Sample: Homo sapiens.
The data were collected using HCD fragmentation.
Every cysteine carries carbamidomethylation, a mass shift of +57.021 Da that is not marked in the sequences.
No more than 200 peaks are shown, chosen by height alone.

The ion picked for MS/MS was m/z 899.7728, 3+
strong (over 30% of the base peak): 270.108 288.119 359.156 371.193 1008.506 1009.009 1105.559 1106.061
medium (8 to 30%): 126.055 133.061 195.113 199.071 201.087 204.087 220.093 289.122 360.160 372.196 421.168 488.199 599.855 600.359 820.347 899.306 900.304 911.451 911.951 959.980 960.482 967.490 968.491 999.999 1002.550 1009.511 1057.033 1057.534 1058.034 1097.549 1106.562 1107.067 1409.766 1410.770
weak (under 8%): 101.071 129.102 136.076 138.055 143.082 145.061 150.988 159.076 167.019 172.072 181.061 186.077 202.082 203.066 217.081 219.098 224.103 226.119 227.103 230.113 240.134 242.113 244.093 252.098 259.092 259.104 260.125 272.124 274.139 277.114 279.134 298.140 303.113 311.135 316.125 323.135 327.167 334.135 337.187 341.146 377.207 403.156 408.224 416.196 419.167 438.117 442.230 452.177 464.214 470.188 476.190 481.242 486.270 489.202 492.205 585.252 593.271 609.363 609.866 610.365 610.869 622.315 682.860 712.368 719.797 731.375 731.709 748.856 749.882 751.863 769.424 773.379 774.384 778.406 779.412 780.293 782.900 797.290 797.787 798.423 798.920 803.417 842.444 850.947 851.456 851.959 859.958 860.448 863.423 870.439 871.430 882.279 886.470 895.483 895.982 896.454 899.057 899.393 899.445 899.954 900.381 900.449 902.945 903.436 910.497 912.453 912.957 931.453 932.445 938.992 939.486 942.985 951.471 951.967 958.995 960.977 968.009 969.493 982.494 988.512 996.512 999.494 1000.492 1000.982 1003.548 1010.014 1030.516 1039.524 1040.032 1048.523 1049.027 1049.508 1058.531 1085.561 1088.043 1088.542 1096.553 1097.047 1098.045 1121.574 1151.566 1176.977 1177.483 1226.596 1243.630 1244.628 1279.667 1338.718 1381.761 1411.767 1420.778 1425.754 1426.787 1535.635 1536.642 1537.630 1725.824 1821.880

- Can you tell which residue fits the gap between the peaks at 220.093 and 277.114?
  The peaks are 57.021 apart, matching glycine (G) with residue mass 57.021.

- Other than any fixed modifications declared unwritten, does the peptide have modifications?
  Yes. To be listed: acetylation on the N-terminus.

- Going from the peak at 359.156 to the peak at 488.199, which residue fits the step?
  For a gap of 129.043, the match is glutamate (E), with residue mass 129.043.

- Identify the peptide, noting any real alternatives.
  [Acetyl]-SSAAEPPPPPPPESAPSKPAASIASGGSN (confidence 0.99)

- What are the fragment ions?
    133.06 y1+
  143.08 int(AA)
  145.06 int(SG)
  159.08 int(SA)
  195.11 int(PP)
  199.07 b2-H2O+
  201.09 int(AE)
  202.08 y2-H2O+
  203.07 y2-NH3+
  217.08 b2+
  220.09 y2+
  227.10 int(EP)
  230.11 int(SAA)
  240.13 int(PAA)
  259.10 y3-H2O+
  260.13 a3+
  270.11 b3-H2O+
  272.12 int(AAE)
  277.11 y3+
  288.12 b3+
  289.12 b3+ M+1
  298.14 int(AEP)
  316.13 y4-H2O+
  327.17 int(PAAS)
  334.14 y4+
  341.15 b4-H2O+
  359.16 b4+
  360.16 b4+ M+1
  403.16 y5-H2O+
  421.17 y5+
  470.19 b5-H2O+
  486.27 int(PPPPP)
  488.20 b5+
  489.20 b5+ M+1
  492.21 y6+
  585.25 b6+
  622.32 y14++
  902.95 y20-NH3++
  911.45 y20++
  911.95 y20++ M+1
  912.45 y20++ M+2
  912.96 y20++ M+3
  931.45 y11+
  951.47 y21-NH3++
  951.97 y21-NH3++ M+1
  959.98 y21++
  960.48 y21++ M+1
  960.98 y21++ M+2
  999.49 y22-H2O++
  1000.00 y22-NH3++
  1000.49 y22-NH3++ M+1
  1008.51 y22++
  1009.01 y22++ M+1
  1009.51 y22++ M+2
  1010.01 y22++ M+3
  1048.52 y23-NH3++
  1049.03 y23-NH3++ M+1
  1057.03 y23++
  1057.53 y23++ M+1
  1058.03 y23++ M+2
  1058.53 y23++ M+3
  1096.55 y24-H2O++
  1097.05 y24-NH3++
  1097.55 y24-NH3++ M+1
  1098.05 y24-NH3++ M+2
  1105.56 y24++
  1106.06 y24++ M+1
  1106.56 y24++ M+2
  1107.07 y24++ M+3
  1226.60 y14-NH3+
  1243.63 y14+
  1244.63 y14+ M+1

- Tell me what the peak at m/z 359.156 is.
  That peak, m/z 359.156, is b4+: the first 4 residues (SSAA), charge 1+.

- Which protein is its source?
  SWI/SNF-related matrix-associated actin-dependent regulator of chromatin subfamily A member 5 (SMARCA5, O60264), residues 2 to 30.

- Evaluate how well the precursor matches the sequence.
  Since the calculated m/z is 899.7716, the error works out to +1.3 ppm.

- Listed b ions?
  b2, b3, b4, b5 and b6.